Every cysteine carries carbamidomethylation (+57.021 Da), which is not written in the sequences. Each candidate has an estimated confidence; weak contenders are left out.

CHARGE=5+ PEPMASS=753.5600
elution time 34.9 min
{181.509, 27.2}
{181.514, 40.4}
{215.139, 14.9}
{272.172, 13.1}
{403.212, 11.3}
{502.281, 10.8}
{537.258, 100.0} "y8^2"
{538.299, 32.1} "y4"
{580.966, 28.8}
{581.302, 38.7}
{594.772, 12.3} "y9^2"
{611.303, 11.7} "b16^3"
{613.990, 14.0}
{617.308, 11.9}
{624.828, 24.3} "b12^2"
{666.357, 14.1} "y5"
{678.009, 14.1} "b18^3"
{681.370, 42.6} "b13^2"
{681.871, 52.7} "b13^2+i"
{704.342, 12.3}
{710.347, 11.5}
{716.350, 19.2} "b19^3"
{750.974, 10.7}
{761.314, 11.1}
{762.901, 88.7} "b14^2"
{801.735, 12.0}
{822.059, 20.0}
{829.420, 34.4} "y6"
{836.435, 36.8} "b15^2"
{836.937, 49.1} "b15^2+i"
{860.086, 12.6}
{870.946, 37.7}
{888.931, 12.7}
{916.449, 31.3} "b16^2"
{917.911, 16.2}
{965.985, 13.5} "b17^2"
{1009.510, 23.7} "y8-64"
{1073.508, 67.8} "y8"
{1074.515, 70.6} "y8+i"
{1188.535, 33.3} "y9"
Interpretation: AGYKPVAHHSSLLYFCVTDMANIDPM[Oxidation]YQYSLR
Certainty: high, 90%
Lower-ranked matches: n/a
Modifications: oxidation on M26
Formula: C169H251N43O49S3
Calculated monoisotopic mass: 3762.7633 Da
Mass error: +0.1 ppm
Explained intensity: 68%
Bonds covered: 13 of 31
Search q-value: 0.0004
Neutral mass: 3762.764 Da
Order not fixed by the main ion series: A1-L12, M20-I23, P25-M26, Y29-R32

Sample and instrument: The sample was sourced from Chlamydomonas reinhardtii. The study determines the structure of retrograde intraflagellar transport trains in Chlamydomonas cilia using cryo-electron tomography and in situ cross-linking mass spectrometry. Cilia from a temperature-sensitive dynein-2 mutant, shifted to the restrictive temperature to enrich retrograde trains, were cross-linked with DSSO during deciliation. Size-exclusion fractions of the digest were analysed by LC-MS in two independent preparations. Sample details: strain: CC-4422 (dhc1b-3, mt+); genotype: dhc1b-3 temperature-sensitive dynein-2 heavy chain mutant; material: cilia; treatment: 34 °C for 10 hours, in situ DSSO cross-linking; medium: Tris-acetate-phosphate (TAP); extract: DSSO cross-linked peptides, size exclusion chromatography fraction; fraction: SEC A4. Protease used: trypsin. Instrument = Orbitrap Eclipse.